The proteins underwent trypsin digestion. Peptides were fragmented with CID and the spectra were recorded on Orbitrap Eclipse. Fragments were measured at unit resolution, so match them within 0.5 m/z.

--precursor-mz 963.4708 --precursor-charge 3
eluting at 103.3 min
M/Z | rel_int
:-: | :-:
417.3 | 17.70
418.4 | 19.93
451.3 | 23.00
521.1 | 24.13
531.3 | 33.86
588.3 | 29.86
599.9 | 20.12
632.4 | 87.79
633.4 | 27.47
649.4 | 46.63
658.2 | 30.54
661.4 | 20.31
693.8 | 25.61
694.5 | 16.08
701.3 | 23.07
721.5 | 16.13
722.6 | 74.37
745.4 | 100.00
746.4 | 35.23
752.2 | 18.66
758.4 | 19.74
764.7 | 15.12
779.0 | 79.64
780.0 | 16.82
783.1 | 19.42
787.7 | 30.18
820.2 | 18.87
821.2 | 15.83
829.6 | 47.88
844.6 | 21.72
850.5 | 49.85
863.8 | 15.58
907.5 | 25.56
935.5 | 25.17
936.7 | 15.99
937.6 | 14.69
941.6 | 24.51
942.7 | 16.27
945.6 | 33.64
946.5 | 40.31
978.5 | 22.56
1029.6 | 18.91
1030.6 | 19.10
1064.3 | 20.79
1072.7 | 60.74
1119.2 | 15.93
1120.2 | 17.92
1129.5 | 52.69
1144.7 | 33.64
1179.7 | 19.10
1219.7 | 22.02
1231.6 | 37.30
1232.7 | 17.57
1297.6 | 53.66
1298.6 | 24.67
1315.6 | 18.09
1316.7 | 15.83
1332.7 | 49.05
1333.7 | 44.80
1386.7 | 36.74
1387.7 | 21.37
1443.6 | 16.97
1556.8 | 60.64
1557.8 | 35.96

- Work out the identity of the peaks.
  417.3	y3+ +ELR
531.3	y4+ +N
632.4	y5+ +T
745.4	y6+ +L
844.6	y7+ +V
1029.6	y9+ +AN
1144.7	y10+ +D
1231.6	y11+ +S
1332.7	y12+ +T
752.2	y14++ +GI
787.7	y15++ +A
418.4	b1+ +[TMTpro]-L
661.4	b3+ +NE
907.5	b5+ +DM
978.5	b6+ +A
1315.6	b9+ +C[Trioxidation]SV
1386.7	b10+ +A
1443.6	b11+ +G
1556.8	b12+ +I
779.0	b12++
829.6	b13++ +T
1072.7	b18++
1179.7	b20++ +LT
941.6	y8-NH3+
758.4	b4-H2O+
1297.6	b9-H2O+
1120.2	b19-H2O++
1129.5	b7+ or b19++
633.4	y5+ isotope
746.4	y6+ isotope
942.7	y8-NH3+ isotope
1232.7	y11+ isotope
1316.7	b9+ isotope
1333.7	y12+ isotope
1387.7	b10+ isotope
1557.8	b12+ isotope

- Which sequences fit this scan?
  * [TMTpro]-LNEDMAC[Trioxidation]SVAGITSDANVLTNELR (prob. 0.85)

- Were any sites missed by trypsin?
  Missed sites: 0.

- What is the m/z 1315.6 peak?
  The signal at m/z 1315.6 corresponds to b9+, namely the first 9 residues (LNEDMACSV), charge 1+.

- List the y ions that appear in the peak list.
  y3, y4, y5, y6, y7, y9, y10, y11, y12, y14 and y15.

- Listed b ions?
  b1, b3, b5, b6, b9, b10, b11, b12, b13, b18 and b20.